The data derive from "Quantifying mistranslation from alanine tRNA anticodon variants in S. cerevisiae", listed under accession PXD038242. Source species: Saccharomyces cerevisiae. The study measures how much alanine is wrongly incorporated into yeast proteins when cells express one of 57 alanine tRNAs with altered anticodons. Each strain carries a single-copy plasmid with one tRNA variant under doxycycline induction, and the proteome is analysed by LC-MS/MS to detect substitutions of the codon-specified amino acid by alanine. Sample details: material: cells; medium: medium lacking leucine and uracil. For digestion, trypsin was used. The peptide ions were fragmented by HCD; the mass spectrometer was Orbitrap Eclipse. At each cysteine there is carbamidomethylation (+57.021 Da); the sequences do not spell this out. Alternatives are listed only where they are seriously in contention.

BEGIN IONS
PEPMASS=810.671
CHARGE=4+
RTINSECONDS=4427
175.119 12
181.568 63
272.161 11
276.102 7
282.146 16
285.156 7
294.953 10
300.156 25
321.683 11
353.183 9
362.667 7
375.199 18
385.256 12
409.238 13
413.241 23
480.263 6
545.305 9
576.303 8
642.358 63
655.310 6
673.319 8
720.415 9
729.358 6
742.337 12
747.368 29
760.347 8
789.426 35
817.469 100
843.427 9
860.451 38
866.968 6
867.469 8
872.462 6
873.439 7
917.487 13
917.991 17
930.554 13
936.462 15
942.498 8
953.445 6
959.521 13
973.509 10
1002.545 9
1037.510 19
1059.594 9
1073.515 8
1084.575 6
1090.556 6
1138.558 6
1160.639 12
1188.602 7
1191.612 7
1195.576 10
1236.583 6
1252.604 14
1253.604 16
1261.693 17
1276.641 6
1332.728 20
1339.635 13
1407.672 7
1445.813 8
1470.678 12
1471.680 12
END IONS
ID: EK(+42.01)ATNSSLEAYK(+42.01)TASEIATTELPPTHPIR [fair] / (+42.01)-EKATNSSLEAYK(+42.01)TASEIATTELPPTHPIR [speculative]
Measured neutral mass: 3238.655 Da
Fragment ions, taking the likeliest candidate:
- 175.12: y1
- 272.16: a2
- 282.15: b2-H2O
- 300.16: b2
- 353.18: b3-H2O
- 385.26: y3
- 409.24: y7++
- 655.31: b6-H2O
- 673.32: b6
- 720.42: y6
- 742.34: b7-H2O
- 760.35: b7
- 817.47: y7
- 866.97: y16++
- 867.47: y16++ iso1
- 873.44: b8
- 917.49: y17++
- 917.99: y17++ iso1
- 930.55: y8
- 1002.55: y18++
- 1059.59: y9
- 1073.52: b10
- 1160.64: y10
- 1236.58: b11
- 1261.69: y11
- 1332.73: y12
- 1445.81: y13